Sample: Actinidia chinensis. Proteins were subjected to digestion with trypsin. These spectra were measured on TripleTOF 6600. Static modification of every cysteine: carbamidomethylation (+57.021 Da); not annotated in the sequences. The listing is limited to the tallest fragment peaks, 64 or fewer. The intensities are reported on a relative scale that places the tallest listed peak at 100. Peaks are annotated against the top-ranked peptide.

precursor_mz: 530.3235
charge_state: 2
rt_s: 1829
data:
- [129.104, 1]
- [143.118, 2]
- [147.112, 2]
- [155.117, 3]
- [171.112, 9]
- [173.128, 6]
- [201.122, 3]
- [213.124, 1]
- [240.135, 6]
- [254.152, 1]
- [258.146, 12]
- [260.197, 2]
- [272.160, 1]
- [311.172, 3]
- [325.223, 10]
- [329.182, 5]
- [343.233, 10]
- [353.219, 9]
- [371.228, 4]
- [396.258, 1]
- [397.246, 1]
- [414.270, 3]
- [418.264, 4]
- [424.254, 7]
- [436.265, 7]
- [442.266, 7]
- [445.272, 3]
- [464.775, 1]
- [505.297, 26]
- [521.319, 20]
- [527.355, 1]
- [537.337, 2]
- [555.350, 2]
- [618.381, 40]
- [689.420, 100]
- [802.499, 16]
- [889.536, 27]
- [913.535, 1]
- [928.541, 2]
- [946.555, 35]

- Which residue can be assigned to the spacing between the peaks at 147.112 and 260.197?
  With a residue mass of 113.084, leucine or isoleucine (L/I) matches the gap of 113.085.

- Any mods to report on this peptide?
  No, none.

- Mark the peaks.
  689.420 y7, 618.381 y6, 946.555 y10, 889.536 y9, 505.297 y5, 521.319 precursor-H2O 2+, 802.499 y8, 258.146 b3, 343.233 a4, 171.112 b2, 353.219 b4-H2O, 436.265 y9-H2O 2+, 442.266 b5, 424.254 b5-H2O, 173.128 int(SI-CO), 240.135 b3-H2O, 329.182 int(GSIA), 418.264 y4, 371.228 b4, 414.270 a5, 201.122 int(SI), 445.272 y9 2+, 555.350 b6, 537.337 b6-H2O, 928.541 y10-H2O, 147.112 y1, 143.118 a2, 260.197 y2, 464.775 y10-H2O 2+, 272.160 int(SIA), 527.355 a6, 913.535 b10

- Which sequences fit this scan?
  LGSIAISSALK
Chance of being right: 99%

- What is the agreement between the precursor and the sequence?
  Compared with the calculated m/z (530.3241), the error amounts to -1.0 ppm.

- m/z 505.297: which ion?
  m/z 505.297: y5, the last 5 residues (SSALK), charge 1+.

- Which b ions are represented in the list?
  b2, b3, b4, b5, b6 and b10.